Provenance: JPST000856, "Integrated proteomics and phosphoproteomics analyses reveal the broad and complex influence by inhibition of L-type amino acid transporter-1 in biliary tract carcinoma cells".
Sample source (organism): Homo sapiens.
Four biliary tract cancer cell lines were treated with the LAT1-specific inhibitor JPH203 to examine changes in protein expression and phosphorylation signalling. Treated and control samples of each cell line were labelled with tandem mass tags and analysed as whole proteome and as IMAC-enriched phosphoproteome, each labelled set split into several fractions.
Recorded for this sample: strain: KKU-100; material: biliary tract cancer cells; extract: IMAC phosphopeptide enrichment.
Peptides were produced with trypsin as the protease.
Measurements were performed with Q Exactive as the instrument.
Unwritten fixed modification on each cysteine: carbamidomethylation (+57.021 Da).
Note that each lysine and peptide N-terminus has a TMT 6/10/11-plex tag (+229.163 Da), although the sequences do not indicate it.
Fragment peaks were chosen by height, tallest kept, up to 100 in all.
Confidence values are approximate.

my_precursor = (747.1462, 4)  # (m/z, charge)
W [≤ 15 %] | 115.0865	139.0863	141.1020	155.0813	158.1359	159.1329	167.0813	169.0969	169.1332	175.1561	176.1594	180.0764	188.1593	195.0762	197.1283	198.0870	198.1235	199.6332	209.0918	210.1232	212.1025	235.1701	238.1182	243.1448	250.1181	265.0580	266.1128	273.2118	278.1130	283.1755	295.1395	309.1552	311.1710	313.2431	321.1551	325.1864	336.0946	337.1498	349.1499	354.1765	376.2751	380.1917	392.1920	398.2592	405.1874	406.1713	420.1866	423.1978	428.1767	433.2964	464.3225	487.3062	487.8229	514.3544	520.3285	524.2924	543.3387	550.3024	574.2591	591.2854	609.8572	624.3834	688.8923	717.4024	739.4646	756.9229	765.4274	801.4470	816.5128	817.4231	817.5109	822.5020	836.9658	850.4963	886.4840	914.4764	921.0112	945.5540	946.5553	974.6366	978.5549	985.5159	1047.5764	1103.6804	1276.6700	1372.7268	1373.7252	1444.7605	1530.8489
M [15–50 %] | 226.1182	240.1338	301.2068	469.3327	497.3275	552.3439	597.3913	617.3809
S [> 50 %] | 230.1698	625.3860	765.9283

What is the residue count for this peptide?
Number of residues: 23.

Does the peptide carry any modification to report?
Yes, specifically phosphorylation on S8.

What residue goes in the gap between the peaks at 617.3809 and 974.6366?
Delta = 357.2557; match: lysine (K) with a TMT 6/10/11-plex tag (residue mass 357.2579).

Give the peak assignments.
625.3860 b4, 230.1698 intact tag, 765.9283 y11 2+, 301.2068 b1, 617.3809 y4, 497.3275 b3, 226.1182 internal QP, 597.3913 a4, 552.3439 y6 2+, 240.1338 internal PAA, 469.3327 a3, 850.4963 b6, 273.2118 a1, 169.0969 internal PA, 717.4024 y10 2+, 801.4470 y12 2+, 398.2592 b2, 325.1864 internal PVQ, 487.8229 y5 2+, 1047.5764 b8-H3PO4, 141.1020 internal PA-CO, 354.1765 internal QPQ, 978.5549 b7, 487.3062 internal EK, 433.2964 y2, 836.9658 y13 2+, 688.8923 y9 2+, 376.2751 y1, 198.1235 internal QP-CO, 428.1767 internal PGGTD, 756.9229 y11-H2O 2+, 822.5020 a6, 520.3285 y3, 1530.8489 y11, 169.1332 internal PV-CO, 974.6366 y5, 543.3387 y6-H2O 2+, 197.1283 internal PV, 311.1710 internal PAAA, 1103.6804 y6, 336.0946 internal S(ph)PA, 609.8572 y7 2+, 155.0813 internal PG, 212.1025 internal PGG, 921.0112 y15 2+, 265.0580 internal S(ph)P

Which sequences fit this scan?
APVQPQQS(ph)PAAAPGGTDEKPSGK
Conf.: secure
Could also be: none found

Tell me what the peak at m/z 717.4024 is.
The signal at m/z 717.4024 corresponds to y10 2+, namely the last 10 residues (GGTDEKPSGK), charge 2+.

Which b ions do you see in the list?
b1, b2, b3, b4, b6 and b7.

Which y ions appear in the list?
y1, y2, y3, y4, y5, y6, y7, y9, y10, y11, y12, y13 and y15.

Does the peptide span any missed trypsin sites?
No, none.